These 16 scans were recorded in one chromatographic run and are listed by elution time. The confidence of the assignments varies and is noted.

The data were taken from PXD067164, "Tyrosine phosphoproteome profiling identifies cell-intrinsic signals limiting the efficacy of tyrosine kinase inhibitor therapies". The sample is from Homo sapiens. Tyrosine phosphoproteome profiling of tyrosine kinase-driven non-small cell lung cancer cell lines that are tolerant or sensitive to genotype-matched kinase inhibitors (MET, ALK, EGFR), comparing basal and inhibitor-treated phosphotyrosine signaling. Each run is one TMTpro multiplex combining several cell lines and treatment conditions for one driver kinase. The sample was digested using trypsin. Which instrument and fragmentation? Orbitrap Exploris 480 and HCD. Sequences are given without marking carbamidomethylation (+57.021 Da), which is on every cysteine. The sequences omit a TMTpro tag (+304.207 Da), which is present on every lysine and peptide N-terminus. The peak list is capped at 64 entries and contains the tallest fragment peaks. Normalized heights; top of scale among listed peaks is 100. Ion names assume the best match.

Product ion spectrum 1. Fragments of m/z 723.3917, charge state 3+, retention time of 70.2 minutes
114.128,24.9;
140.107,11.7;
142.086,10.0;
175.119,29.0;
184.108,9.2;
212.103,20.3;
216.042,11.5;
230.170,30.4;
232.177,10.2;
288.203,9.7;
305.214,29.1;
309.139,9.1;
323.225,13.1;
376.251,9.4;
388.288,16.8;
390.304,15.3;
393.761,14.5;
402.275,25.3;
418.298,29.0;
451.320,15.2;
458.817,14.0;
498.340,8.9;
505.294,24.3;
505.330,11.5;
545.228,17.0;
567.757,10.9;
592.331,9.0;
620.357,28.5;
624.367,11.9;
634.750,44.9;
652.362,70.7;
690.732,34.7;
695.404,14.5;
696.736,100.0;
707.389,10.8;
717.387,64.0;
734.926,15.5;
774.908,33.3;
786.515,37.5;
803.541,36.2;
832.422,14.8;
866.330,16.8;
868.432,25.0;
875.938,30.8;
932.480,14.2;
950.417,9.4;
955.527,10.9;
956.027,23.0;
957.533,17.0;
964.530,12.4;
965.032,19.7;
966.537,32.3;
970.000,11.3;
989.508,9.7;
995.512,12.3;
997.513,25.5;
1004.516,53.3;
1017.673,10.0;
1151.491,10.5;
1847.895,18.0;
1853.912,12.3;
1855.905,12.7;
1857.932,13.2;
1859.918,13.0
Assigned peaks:
216.042 imm. Y(ph)
305.214 intact tag
390.304 a1
393.761 y4-NH3²⁺
402.275 y4²⁺
418.298 b1
451.320 y1
458.817 y5²⁺
505.330 b2
620.357 b3
690.732 p-H3PO4³⁺
707.389 b4
717.387 p-H2O³⁺
774.908 y10²⁺
786.515 y4-NH3
803.541 y4
832.422 y11²⁺
875.938 y12²⁺
950.417 b5
1017.673 y6
1151.491 b7
Sequence: LSDSY[Phospho]SNTLPVRK
Estimated probability: 99%
Alternatives: none found

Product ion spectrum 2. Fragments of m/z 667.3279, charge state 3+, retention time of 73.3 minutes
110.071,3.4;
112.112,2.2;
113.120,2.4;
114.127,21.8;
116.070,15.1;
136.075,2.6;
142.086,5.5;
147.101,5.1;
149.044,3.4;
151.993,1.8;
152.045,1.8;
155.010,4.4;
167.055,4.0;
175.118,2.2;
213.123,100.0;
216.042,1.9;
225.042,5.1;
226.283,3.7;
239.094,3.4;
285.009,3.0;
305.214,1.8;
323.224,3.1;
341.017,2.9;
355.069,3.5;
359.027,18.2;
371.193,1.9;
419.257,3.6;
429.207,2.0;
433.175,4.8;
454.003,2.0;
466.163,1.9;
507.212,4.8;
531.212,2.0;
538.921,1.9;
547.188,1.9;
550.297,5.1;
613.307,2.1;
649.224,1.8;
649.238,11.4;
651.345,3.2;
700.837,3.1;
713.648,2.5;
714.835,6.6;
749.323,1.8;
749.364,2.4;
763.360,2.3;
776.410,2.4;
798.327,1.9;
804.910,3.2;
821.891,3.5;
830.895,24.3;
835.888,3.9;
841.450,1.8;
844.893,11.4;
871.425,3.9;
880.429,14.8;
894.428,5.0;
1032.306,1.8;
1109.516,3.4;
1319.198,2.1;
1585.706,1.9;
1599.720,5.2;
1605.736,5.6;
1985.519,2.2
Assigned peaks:
116.070 y1
136.075 imm. Y
213.123 y2
216.042 imm. Y(ph)
305.214 intact tag
419.257 b1
550.297 b2
651.345 b3
714.835 b9²⁺
763.360 b10²⁺
835.888 b11-H2O²⁺
844.893 b11²⁺
894.428 b12²⁺
Sequence: NMTPY[Phospho]RSPPPYVPP
Estimated probability: 95%
Alternatives: none found

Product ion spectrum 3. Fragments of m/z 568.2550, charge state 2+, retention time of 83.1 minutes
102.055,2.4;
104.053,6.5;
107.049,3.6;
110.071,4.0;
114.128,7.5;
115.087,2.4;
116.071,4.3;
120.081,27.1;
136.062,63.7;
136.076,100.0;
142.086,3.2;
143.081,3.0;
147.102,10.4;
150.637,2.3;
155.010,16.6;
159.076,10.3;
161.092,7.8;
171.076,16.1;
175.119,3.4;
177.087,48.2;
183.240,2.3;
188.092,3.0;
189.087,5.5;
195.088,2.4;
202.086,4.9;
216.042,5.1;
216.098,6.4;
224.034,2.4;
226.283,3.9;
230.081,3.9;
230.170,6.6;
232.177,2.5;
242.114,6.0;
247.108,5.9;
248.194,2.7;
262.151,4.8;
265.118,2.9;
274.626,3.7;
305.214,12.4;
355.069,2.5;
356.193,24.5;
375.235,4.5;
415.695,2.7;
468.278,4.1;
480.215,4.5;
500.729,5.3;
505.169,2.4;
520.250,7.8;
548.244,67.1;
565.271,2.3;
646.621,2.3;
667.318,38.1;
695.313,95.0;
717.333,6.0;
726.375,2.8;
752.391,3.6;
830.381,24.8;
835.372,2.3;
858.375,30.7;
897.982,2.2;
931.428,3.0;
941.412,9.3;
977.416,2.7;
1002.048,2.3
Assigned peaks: no ion series assigned
Sequence: not identified

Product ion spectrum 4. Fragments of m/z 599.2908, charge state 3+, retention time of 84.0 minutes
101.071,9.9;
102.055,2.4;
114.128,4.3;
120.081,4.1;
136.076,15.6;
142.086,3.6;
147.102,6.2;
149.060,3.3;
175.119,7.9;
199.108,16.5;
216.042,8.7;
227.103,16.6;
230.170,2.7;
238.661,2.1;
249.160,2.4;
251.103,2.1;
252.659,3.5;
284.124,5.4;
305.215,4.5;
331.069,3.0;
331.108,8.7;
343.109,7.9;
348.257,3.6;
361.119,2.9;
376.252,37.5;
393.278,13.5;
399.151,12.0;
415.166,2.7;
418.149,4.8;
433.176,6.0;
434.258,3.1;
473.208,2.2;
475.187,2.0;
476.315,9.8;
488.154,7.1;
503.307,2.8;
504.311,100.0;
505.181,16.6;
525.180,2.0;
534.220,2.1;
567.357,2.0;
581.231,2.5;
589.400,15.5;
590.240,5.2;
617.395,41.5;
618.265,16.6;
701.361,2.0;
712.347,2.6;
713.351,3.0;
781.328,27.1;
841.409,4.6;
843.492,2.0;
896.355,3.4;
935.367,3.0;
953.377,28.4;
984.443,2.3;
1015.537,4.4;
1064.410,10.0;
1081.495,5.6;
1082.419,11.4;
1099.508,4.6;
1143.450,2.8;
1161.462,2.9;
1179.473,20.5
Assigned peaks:
101.071 imm. Q
102.055 imm. E
136.076 imm. Y
175.119 y1
199.108 int PE-CO
216.042 imm. Y(ph)
227.103 int PE
284.124 int PEG
305.215 intact tag
331.069 int SY[Phospho]
348.257 a1
376.252 b1
399.151 int PEGD
418.149 y2
476.315 a2
488.154 y3-NH3
504.311 b2
505.181 y3
581.231 y9-H2O²⁺
589.400 a3
590.240 y9²⁺
617.395 b3
618.265 y4
781.328 y5
843.492 b5
896.355 y6
935.367 y7-H2O
953.377 y7
1015.537 b7
1064.410 y8-H2O
1082.419 y8
1161.462 y9-H2O
1179.473 y9
Sequence: AQIPEGDYLSY[Phospho]R
Estimated probability: 99%
Alternatives: none found

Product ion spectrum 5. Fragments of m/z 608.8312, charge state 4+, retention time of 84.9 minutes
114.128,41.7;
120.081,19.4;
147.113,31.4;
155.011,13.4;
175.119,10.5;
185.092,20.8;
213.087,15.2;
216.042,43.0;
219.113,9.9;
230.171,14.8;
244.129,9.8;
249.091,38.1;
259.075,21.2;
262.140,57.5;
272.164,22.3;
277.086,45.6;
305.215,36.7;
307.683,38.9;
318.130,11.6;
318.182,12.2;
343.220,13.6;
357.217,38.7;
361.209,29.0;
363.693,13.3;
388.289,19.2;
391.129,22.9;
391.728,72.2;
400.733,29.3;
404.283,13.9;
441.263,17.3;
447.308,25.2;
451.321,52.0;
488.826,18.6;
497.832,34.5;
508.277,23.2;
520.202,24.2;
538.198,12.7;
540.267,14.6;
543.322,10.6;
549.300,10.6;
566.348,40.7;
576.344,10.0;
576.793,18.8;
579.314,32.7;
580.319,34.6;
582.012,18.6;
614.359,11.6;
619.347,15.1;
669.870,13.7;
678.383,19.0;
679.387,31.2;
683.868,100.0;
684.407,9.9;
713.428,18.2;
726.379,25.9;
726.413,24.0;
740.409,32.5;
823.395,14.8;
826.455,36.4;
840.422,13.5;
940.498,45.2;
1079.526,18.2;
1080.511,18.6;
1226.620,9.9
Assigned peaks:
216.042 imm. Y(ph)
305.215 intact tag
363.693 y3²⁺
404.283 b1
447.308 b3²⁺
451.321 y1
488.826 b4-H2O²⁺
497.832 b4²⁺
566.348 y2
619.347 b5²⁺
683.868 b6²⁺
726.379 y3
740.409 b7²⁺
823.395 y4-NH3
840.422 y4
Sequence: VGKTY[Phospho]ELLNCDK
Estimated probability: 98%
Alternatives: none found

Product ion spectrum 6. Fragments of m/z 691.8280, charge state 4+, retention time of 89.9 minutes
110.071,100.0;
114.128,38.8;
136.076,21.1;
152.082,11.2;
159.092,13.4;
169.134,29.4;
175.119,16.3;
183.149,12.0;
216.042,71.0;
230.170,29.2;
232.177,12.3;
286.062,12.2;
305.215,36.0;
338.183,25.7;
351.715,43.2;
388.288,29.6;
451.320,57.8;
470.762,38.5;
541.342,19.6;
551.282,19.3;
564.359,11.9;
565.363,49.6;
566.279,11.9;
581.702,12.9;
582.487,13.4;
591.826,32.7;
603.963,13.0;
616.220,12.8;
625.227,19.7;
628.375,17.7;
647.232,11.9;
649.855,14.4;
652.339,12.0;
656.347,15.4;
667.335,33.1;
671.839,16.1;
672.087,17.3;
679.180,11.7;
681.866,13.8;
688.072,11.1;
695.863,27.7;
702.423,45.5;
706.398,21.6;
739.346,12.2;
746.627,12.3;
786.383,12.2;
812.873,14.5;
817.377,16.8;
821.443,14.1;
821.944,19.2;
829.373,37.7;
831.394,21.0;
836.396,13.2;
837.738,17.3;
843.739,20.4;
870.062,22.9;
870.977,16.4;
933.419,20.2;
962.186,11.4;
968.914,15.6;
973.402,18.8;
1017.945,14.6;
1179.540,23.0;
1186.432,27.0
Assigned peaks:
110.071 imm. H
136.076 imm. Y
216.042 imm. Y(ph)
305.215 intact tag
351.715 y3²⁺
451.320 y1
551.282 b2
565.363 y2
566.279 y6²⁺
667.335 p-H3PO4⁴⁺
695.863 b6²⁺
702.423 y3
817.377 b7²⁺
829.373 b4
973.402 b9-H2O²⁺
Sequence: DMYDKEY[Phospho]Y[Phospho]SVHNK
Estimated probability: 85%
Alternatives: DMYDKEY[Phospho]YS[Phospho]VHNK, probability 15%
Localization is not certain.

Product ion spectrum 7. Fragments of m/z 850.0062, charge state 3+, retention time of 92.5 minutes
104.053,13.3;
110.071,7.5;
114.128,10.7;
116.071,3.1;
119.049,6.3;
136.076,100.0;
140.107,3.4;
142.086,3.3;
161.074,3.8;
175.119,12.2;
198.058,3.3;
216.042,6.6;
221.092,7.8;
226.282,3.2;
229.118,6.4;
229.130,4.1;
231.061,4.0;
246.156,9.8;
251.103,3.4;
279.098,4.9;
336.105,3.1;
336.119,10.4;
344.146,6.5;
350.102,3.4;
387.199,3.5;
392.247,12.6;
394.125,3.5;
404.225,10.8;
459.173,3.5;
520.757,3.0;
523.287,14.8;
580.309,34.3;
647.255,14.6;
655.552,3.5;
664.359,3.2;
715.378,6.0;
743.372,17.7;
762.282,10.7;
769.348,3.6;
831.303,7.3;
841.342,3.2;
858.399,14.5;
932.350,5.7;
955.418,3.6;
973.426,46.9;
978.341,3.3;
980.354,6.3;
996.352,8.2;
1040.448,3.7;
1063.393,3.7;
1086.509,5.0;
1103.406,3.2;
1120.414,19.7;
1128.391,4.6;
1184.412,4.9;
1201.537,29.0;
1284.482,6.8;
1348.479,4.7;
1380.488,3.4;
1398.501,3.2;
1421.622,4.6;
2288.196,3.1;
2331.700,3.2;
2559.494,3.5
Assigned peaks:
104.053 imm. M
136.076 imm. Y
175.119 y1
216.042 imm. Y(ph)
221.092 int GY
229.118 int DL
229.130 y2-NH3
231.061 int DD
246.156 y2
251.103 int YD-CO
279.098 int YD
336.105 int GMM[Oxidation]
336.119 int GYD
344.146 int DDL
350.102 int M[Oxidation]SD
387.199 y4-NH3
392.247 b1
394.125 int YDD
404.225 y4
459.173 int DDLD
523.287 b2
580.309 b3
647.255 y5
715.378 a4
743.372 b4
762.282 y6
831.303 y7-H2O
858.399 b5
932.350 y8-CH4SO
955.418 b6-H2O
973.426 b6
978.341 y8-H2O
996.352 y8
1063.393 y9-CH4SO
1086.509 b7
1120.414 y10-CH4SO
1184.412 y10
1201.537 b8
1398.501 y12-CH4SO
1421.622 b10
Sequence: SMGYDDLDYGMM[Oxidation]SDY[Phospho]GTAR
Estimated probability: 80%
Alternatives: SMGYDDLDYGM[Oxidation]MSDY[Phospho]GTAR, probability 20%
Localization is not certain.

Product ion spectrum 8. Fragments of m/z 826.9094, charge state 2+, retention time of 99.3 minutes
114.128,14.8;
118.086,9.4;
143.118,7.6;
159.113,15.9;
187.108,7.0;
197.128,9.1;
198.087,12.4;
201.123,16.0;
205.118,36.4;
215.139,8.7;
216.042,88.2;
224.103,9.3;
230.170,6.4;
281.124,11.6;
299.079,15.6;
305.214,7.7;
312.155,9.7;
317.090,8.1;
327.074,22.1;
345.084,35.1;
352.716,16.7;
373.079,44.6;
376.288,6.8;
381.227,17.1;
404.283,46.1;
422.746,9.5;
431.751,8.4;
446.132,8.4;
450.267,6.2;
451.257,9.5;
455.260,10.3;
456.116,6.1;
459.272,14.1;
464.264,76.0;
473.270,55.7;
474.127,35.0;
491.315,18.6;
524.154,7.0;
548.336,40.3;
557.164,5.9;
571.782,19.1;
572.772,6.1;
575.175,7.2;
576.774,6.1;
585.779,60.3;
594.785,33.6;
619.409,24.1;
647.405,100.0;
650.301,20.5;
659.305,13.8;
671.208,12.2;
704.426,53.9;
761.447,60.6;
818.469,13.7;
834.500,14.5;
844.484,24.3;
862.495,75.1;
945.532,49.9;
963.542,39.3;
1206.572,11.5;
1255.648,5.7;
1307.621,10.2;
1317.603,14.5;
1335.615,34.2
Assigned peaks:
118.086 y1
187.108 y2-H2O
201.123 int IS
205.118 y2
216.042 imm. Y(ph)
305.214 intact tag
317.090 int TY[Phospho]-CO
327.074 int TY[Phospho]-H2O
345.084 int TY[Phospho]
373.079 int Y[Phospho]E
376.288 a1
404.283 b1
446.132 int TTY[Phospho]
456.116 int TY[Phospho]E-H2O
474.127 int TY[Phospho]E
491.315 b2
548.336 b3
575.175 int TTY[Phospho]E
619.409 a4
647.405 b4
704.426 b5
761.447 b6
834.500 a7
844.484 b7-H2O
862.495 b7
945.532 b8-H2O
963.542 b8
1206.572 b9
1307.621 a10
1317.603 b10-H2O
1335.615 b10
Sequence: VSGVGGTTY[Phospho]EISV
Estimated probability: 98%
Alternatives: none found

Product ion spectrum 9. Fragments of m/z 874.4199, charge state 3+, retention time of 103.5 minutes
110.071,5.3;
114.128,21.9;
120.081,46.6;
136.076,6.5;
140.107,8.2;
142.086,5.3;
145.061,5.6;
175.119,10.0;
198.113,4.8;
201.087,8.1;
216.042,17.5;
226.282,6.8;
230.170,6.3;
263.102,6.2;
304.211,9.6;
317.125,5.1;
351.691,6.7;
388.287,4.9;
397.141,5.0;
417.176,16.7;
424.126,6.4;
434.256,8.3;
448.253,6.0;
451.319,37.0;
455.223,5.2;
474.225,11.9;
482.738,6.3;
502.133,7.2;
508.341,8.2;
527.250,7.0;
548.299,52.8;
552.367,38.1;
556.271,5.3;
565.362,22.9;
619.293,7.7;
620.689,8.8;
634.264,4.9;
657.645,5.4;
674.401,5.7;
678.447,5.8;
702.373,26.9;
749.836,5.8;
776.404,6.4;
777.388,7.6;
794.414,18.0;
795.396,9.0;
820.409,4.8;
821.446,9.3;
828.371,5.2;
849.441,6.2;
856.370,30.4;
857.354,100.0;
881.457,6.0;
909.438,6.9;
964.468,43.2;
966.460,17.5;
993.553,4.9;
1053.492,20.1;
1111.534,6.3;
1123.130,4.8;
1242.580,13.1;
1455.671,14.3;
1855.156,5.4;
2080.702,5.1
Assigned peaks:
120.081 imm. F
136.076 imm. Y
145.061 int SG
201.087 int AE
216.042 imm. Y(ph)
263.102 int FD
417.176 int PGFD
434.256 b1
451.319 y1
455.223 y4²⁺
502.133 int SGNY[Phospho]
527.250 y6²⁺
548.299 b2
552.367 y2
702.373 b4
777.388 y3-H2O
795.396 y3
821.446 a5
849.441 b5
909.438 y4
964.468 b6
966.460 y5
1053.492 y6
1111.534 b7
1455.671 b11
Sequence: ENPGFDFSGAEISGNY[Phospho]TK
Estimated probability: 99%
Alternatives: none found

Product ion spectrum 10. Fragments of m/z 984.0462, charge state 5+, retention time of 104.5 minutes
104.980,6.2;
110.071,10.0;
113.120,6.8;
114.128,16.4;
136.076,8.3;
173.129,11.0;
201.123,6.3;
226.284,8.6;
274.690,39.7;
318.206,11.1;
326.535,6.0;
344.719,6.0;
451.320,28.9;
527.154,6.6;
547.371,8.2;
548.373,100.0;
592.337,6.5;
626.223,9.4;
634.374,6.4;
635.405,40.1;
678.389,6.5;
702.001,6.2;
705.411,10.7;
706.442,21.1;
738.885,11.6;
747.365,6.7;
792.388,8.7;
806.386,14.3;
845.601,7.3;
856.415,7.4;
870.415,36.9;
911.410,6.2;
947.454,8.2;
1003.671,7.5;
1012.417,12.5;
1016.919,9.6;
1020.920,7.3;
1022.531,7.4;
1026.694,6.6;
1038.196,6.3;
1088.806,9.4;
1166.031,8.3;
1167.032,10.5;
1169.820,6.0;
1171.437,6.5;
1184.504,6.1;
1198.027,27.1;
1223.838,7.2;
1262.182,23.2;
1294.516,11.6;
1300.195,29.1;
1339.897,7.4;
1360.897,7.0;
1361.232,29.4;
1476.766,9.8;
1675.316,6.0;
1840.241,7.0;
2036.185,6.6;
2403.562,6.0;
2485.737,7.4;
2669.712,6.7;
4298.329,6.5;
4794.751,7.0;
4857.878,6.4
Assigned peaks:
110.071 imm. H
136.076 imm. Y
173.129 int SL-CO
201.123 int SL
274.690 y2²⁺
318.206 y3²⁺
344.719 y4-H2O²⁺
451.320 y1
548.373 y2
634.374 b3
635.405 y3
705.411 b4
706.442 y4
806.386 b12²⁺
870.415 b13²⁺
947.454 b15²⁺
1022.531 b7
1198.027 b19²⁺
Sequence: ESLATSEM[Oxidation]SAFHQPGPCEDPSCLTHGDYY[Phospho]DNLSLASPK
Estimated probability: 45%
Alternatives: ESLATSEM[Oxidation]SAFHQPGPCEDPSCLTHGDY[Phospho]YDNLSLASPK, probability 40%
Localization is not certain.

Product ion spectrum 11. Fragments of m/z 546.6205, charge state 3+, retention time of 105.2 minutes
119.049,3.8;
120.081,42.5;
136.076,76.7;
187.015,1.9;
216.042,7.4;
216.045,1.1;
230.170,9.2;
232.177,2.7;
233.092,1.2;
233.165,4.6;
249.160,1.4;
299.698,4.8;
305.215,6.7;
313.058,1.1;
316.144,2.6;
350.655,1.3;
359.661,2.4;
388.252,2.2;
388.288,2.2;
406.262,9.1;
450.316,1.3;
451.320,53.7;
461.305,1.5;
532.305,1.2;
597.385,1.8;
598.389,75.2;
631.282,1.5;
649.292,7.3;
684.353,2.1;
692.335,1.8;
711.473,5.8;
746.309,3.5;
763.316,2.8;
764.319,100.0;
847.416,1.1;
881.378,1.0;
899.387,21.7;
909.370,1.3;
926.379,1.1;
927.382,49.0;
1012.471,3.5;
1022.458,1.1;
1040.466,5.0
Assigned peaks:
120.081 imm. F
136.076 imm. Y
216.042 imm. Y(ph)
299.698 y2²⁺
305.215 intact tag
406.262 b1
451.320 y1
598.389 y2
631.282 b2-H2O
649.292 b2
711.473 y3
746.309 b3-H2O
764.319 b3
899.387 a4
909.370 b4-H2O
927.382 b4
1012.471 a5
1022.458 b5-H2O
1040.466 b5
Sequence: TY[Phospho]DYLFK
Estimated probability: 99%
Alternatives: none found

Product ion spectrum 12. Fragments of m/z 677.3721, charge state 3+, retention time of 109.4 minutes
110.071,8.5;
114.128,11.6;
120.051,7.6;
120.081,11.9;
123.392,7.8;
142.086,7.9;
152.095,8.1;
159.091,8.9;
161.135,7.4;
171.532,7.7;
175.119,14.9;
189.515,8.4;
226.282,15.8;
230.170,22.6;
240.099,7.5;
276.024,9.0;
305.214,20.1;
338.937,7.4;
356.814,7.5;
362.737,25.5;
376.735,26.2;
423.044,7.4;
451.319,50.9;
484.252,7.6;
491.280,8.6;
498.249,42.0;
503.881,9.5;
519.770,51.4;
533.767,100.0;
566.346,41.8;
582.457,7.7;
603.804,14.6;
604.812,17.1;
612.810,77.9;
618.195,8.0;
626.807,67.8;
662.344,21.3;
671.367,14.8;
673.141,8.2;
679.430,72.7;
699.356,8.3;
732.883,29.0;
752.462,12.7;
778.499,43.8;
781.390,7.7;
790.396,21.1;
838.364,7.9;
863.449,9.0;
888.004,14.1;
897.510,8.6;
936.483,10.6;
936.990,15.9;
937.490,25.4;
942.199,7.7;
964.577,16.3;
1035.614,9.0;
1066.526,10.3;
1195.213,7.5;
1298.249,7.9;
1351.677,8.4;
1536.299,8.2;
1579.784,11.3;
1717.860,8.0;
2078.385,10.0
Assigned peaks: no ion series assigned
Sequence: no reliable match

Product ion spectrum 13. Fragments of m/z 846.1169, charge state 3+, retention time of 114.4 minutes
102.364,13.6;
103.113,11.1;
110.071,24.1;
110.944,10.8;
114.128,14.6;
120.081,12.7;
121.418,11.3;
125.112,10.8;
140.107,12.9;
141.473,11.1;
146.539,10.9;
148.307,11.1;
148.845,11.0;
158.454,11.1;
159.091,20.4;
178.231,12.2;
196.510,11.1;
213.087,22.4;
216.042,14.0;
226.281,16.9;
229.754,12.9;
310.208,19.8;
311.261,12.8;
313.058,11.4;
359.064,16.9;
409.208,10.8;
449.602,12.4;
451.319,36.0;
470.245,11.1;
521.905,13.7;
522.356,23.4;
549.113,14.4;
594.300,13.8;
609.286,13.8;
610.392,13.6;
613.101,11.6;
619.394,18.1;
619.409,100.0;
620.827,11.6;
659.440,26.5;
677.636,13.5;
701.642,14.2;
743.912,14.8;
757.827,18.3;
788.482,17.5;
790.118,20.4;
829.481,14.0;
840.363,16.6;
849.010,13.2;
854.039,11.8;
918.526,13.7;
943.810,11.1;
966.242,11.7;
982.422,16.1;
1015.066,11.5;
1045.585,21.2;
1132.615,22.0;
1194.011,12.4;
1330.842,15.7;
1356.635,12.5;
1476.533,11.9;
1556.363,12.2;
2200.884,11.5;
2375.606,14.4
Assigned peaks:
159.091 imm. W
216.042 imm. Y(ph)
310.208 y3²⁺
451.319 y1
522.356 y2
619.409 y3
659.440 b3
788.482 b4
1045.585 b6
1132.615 b7
Sequence: QIIEEQSGSY[Phospho]IWVPAK
Estimated probability: 75%
Alternatives: QIIEEQSGS[Phospho]YIWVPAK, probability 10%
Localization is not certain.

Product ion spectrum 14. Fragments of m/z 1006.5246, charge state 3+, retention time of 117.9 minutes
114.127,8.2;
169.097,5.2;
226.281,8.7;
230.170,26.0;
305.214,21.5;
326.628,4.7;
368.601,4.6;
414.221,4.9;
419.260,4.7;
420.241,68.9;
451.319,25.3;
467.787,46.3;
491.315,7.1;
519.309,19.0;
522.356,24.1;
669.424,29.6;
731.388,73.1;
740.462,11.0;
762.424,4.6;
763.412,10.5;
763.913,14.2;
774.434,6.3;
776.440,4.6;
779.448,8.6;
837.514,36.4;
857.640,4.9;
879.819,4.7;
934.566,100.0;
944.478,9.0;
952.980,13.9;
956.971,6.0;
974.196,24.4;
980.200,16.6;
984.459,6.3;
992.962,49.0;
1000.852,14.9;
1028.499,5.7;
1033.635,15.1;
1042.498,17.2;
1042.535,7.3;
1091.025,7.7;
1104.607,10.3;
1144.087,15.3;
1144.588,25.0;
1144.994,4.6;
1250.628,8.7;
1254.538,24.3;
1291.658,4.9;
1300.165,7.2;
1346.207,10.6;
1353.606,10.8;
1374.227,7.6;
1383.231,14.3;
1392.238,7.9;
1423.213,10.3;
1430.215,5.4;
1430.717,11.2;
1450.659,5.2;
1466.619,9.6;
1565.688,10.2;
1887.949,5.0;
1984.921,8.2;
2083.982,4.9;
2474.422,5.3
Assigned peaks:
169.097 int PA
305.214 intact tag
419.260 y5²⁺
420.241 b1
451.319 y1
467.787 y6²⁺
491.315 a2
519.309 b2
522.356 y2
669.424 y3
731.388 b4
740.462 y4
763.412 b11²⁺
763.913 b11²⁺ M+1
837.514 y5
934.566 y6
992.962 b14²⁺
1000.852 p-NH3³⁺
1033.635 y7
1042.498 b15²⁺
1091.025 b16²⁺
1144.087 y17²⁺
1144.588 y17²⁺ M+1
1984.921 b14
2083.982 b15
Sequence: DVPDGPLLREETY[Phospho]DVPPAFAK
Estimated probability: 99%
Alternatives: none found

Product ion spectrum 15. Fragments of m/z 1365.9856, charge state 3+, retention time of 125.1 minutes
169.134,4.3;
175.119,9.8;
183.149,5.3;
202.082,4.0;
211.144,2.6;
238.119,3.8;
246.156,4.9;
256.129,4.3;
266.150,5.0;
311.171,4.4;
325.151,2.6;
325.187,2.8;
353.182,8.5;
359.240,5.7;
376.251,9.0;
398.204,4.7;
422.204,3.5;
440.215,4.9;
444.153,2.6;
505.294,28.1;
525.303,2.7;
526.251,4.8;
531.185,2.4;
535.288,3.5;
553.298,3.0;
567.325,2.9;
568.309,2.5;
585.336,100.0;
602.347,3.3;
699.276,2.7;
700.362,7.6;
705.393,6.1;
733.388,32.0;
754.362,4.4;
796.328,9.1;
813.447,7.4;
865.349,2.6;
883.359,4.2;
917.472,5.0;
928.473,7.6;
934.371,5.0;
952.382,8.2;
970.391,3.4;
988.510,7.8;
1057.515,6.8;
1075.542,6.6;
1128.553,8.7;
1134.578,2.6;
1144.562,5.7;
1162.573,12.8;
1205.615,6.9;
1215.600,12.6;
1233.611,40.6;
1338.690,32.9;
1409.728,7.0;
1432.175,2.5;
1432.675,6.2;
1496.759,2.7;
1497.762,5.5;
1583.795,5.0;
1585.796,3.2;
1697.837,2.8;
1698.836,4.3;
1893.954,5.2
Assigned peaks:
175.119 y1
183.149 int PL-CO
202.082 int NS
211.144 int PL
238.119 int PSA-H2O
246.156 y2
256.129 int PSA
266.150 int APP
311.171 int PVN
353.182 int SAPP
359.240 y3
376.251 b1
398.204 int SPVN
440.215 int PPASS
444.153 int SLY[Phospho]
505.294 b2
526.251 int PLAED
531.185 int SSLY[Phospho]
553.298 int PPASSL
567.325 y5-H2O
568.309 y5-NH3
585.336 y5
602.347 b3
699.276 int PASSLY[Phospho]
700.362 y6
705.393 a4
733.388 b4
813.447 y7
917.472 b6
928.473 y8
988.510 b7
1057.515 y9
1075.542 b8
1128.553 y10
1134.578 a9
1144.562 b9-H2O
1162.573 b9
1205.615 a10
1215.600 b10-H2O
1233.611 b10
1338.690 y12
1409.728 y13
1432.175 y27²⁺
1432.675 y27²⁺ M+1
1496.759 y14
1583.795 y15
1585.796 b14
1697.837 y16
1698.836 y16 M+1
1893.954 y18
Sequence: AEPMPSASSAPPASSLY[Phospho]SSPVNSSAPLAEDIDPELAR
Estimated probability: 55%
Alternatives: AEPMPSASSAPPASSLYSS[Phospho]PVNSSAPLAEDIDPELAR, probability 30%; AEPMPSASSAPPASS[Phospho]LYSSPVNSSAPLAEDIDPELAR, probability 5%; AEPMPSASSAPPASSLYS[Phospho]SPVNSSAPLAEDIDPELAR, probability 5%
Localization is not certain.

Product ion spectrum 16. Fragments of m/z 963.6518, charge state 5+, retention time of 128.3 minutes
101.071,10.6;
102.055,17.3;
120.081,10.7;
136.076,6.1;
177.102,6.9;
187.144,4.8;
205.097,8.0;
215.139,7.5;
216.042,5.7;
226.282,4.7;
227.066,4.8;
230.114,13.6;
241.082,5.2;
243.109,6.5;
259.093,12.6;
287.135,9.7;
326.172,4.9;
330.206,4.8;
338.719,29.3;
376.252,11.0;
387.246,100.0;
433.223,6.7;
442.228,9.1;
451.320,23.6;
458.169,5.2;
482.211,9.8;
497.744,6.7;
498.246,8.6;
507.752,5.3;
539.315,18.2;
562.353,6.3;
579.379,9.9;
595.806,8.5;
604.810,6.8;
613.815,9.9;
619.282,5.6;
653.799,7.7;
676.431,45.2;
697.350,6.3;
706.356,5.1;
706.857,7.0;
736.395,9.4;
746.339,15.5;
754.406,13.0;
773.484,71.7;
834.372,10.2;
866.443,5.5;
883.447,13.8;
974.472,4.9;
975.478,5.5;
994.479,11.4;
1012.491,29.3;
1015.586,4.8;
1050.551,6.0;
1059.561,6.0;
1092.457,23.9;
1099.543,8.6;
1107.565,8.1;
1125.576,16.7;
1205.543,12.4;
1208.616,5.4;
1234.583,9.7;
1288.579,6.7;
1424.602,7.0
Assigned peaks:
101.071 imm. Q
102.055 imm. E
120.081 imm. F
136.076 imm. Y
177.102 int GF-CO
187.144 int IT-CO
205.097 int GF
215.139 int IT
216.042 imm. Y(ph)
230.114 int TQ
241.082 int EE-H2O
243.109 int QN
259.093 int EE
287.135 int TQG
330.206 y3-NH3²⁺
338.719 y3²⁺
376.252 b1
387.246 y4²⁺
451.320 y1
539.315 b2
562.353 y2-NH3
579.379 y2
676.431 y3
736.395 b4-H3PO4
773.484 y4
834.372 b4
994.479 b6-H3PO4
1015.586 y6
1092.457 b6
1107.565 b7-H3PO4
1205.543 b7
1208.616 b8-H3PO4
1288.579 b8-H2O
Sequence: AYS[Phospho]QEEITQGFEETGDTLYAPY[Phospho]STHFQLQNQPPQK
Estimated probability: 35%
Alternatives: AYS[Phospho]QEEITQGFEETGDTLY[Phospho]APYSTHFQLQNQPPQK, probability 30%; AYSQEEIT[Phospho]QGFEETGDTLYAPY[Phospho]STHFQLQNQPPQK, probability 5%
Localization is not certain.